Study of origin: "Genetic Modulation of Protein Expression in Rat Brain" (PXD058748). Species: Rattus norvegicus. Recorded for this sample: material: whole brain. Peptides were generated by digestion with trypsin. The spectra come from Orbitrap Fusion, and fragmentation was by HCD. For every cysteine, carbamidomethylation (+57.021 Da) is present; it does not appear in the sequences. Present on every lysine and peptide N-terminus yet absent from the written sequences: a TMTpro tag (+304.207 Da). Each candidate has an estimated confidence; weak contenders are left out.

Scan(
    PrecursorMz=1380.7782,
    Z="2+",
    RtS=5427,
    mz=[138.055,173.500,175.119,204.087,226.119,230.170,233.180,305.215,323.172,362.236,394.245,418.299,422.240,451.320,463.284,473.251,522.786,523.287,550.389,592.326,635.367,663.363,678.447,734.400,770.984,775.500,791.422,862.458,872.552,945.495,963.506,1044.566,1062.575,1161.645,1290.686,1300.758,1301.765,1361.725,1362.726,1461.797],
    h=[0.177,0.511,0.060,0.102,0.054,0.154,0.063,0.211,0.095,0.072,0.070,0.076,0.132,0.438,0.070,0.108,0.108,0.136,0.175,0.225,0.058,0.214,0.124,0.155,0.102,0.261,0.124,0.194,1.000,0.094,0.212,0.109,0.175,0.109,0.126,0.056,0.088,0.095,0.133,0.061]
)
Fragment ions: 226.119 -> int PQ, 305.215 -> whole tag, 323.172 -> int PPQ, 362.236 -> b1, 422.240 -> int PPQV, 451.320 -> y1, 463.284 -> b2, 550.389 -> y2, 592.326 -> b3, 635.367 -> a4, 663.363 -> b4, 678.447 -> y3, 734.400 -> b5, 775.500 -> y4, 791.422 -> b6, 862.458 -> b7, 872.552 -> y5, 945.495 -> b8-H2O, 963.506 -> b8, 1044.566 -> b9-H2O, 1062.575 -> b9, 1161.645 -> b10, 1290.686 -> b11, 1300.758 -> y9, 1301.765 -> y9 iso1, 1361.725 -> b12, 1362.726 -> b12 iso1
Interpretation: GTEAAGATVVEAVPMSLPPQVK
Estimated probability: 99%
Mods: only the fixed ones
Chemical formula: C110[13C]14H208N26[15N]4O37S
Calculated monoisotopic mass: 2759.5388 Da
Share of listed intensity explained: 74%
Cleavages seen: 18 of 21
Source protein: Alpha-1-antiproteinase (Serpina1, P17475)
Residues: 362-383
Organism: Rattus norvegicus
Measured neutral mass: 2759.542 Da
Order not shown by the fragments: P14-L17